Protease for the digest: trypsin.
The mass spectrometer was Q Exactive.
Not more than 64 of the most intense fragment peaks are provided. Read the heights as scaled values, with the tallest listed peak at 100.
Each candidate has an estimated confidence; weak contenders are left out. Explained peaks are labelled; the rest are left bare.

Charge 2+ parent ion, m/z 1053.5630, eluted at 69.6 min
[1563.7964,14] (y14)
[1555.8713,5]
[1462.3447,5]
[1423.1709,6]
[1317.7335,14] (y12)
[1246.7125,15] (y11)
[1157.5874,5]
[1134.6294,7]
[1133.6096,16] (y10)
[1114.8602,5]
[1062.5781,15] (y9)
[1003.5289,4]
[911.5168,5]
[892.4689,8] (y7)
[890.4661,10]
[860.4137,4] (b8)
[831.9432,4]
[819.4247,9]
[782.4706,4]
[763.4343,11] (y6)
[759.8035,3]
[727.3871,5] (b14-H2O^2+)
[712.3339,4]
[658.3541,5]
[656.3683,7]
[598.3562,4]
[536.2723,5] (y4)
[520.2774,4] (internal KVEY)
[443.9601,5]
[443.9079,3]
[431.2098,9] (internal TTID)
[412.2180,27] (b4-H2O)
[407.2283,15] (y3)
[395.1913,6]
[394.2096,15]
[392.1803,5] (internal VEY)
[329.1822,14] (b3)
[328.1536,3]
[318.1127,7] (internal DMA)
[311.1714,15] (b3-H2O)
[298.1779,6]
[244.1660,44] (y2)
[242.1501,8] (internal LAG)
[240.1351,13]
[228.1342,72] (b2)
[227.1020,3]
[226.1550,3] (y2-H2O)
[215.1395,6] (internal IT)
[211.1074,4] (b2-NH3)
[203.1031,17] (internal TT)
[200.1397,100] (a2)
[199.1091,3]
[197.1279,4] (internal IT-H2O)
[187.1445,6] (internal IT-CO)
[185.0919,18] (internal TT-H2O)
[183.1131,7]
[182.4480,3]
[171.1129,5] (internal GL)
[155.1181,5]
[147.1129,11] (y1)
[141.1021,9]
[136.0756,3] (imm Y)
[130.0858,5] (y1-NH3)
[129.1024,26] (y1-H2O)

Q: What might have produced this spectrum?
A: NITTIDMALAGLEKVEYPK, probability 99%

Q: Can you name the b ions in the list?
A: b2, b3 and b8.

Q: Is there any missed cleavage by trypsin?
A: Total missed: 1 (after K14).